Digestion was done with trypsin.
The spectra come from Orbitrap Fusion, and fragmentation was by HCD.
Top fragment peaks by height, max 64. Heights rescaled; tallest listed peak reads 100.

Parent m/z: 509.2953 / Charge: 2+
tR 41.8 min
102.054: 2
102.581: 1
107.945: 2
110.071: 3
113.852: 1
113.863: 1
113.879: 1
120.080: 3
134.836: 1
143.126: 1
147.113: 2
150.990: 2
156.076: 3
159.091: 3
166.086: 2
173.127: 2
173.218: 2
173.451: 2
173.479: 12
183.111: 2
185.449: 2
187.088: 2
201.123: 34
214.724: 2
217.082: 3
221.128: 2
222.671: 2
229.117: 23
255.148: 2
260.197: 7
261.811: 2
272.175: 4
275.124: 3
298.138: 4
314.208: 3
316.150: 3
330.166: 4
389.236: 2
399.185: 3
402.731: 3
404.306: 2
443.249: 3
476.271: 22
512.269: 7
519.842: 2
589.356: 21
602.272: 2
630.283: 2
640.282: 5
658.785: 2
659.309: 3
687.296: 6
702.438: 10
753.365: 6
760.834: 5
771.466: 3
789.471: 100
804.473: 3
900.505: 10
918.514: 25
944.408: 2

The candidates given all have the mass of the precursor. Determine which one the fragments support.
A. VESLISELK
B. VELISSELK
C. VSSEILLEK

Candidate A: VESLISELK. The matched b and y ions number 10 for A, 7 for B and 3 for C.

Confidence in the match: firm
Fragment assignments:
- immonium E, 102.054
- y1, 147.113
- a2, 201.123
- int. ES, 217.082
- b2, 229.117
- y2, 260.197
- b3-H2O, 298.138
- int. SLI, 314.208
- b3, 316.150
- int. ESL, 330.166
- y3, 389.236
- int. ESLI, 443.249
- y4, 476.271
- y5, 589.356
- y6, 702.438
- y7-H2O, 771.466
- y7, 789.471
- y8-H2O, 900.505
- y8, 918.514